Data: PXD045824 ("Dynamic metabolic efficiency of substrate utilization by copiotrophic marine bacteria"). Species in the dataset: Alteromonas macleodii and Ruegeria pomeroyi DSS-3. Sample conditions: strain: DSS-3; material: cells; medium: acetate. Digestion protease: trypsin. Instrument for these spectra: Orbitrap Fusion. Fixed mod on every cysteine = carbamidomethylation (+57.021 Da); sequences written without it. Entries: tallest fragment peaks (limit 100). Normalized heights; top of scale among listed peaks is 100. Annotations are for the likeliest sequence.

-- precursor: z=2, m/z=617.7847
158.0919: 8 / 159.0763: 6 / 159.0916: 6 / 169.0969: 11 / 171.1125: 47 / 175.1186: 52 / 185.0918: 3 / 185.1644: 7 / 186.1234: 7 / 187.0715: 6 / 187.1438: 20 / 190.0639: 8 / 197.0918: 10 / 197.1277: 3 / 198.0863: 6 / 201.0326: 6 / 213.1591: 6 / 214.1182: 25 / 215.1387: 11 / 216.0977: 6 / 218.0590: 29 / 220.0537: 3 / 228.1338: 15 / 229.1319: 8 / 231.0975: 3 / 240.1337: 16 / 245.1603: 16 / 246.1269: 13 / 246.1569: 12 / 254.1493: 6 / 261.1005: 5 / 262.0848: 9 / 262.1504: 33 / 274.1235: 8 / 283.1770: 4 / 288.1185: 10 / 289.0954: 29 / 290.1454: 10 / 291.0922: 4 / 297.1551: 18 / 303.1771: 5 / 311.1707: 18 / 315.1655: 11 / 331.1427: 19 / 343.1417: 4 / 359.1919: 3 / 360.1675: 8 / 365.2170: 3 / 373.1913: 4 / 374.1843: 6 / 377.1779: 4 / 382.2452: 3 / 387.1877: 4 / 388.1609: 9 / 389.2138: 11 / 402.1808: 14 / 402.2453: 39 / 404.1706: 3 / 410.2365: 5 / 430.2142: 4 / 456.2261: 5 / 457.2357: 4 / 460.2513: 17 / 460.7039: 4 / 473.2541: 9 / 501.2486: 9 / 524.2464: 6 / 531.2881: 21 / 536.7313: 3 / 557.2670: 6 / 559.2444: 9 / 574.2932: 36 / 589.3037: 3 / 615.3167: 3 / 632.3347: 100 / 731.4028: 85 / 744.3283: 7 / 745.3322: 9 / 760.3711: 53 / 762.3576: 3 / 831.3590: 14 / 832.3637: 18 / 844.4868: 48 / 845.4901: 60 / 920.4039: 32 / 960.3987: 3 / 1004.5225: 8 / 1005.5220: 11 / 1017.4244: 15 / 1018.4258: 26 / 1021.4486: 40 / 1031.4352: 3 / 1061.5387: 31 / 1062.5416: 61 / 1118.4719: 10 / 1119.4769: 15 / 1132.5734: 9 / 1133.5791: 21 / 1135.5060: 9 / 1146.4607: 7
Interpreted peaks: y1-NH3 158.09, W immonium 159.09, y1 175.12, a2 186.12, b2-NH3 197.09, b2 214.12, y2 290.15, b3-H2O 297.16, b3 315.17, y3 389.21, y4 460.25, y7++ 460.70, y5-NH3 557.27, y9-H2O++ 559.24, y5 574.29, y6 760.37, y7 920.40, y8 1021.45, y9-NH3 1118.47
Best candidate: VNTCWNAVDR
Confidence in the match: 0.99
Next best: n/a
Modified residues: only the fixed ones | Monoisotopic mass: 1233.5561 Da | Precursor mass error: -1.0 ppm | Share of listed intensity explained: 24% | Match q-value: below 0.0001 | Protein: Propionate--CoA ligase (prpE, Q5LPB4) | Residues: 51-60 | Protein's organism: Ruegeria pomeroyi
Likely also present: VAGCLVTEGVAR, 2+, precursor 616.33. Ions: b2 171.11, b3 228.13, y2 246.16, b4 388.16, y4 402.25, b5 501.25, y5 531.29, y6 632.33, y7 731.40, y8 844.49, y9 1004.52, y10 1061.54, y11 1132.57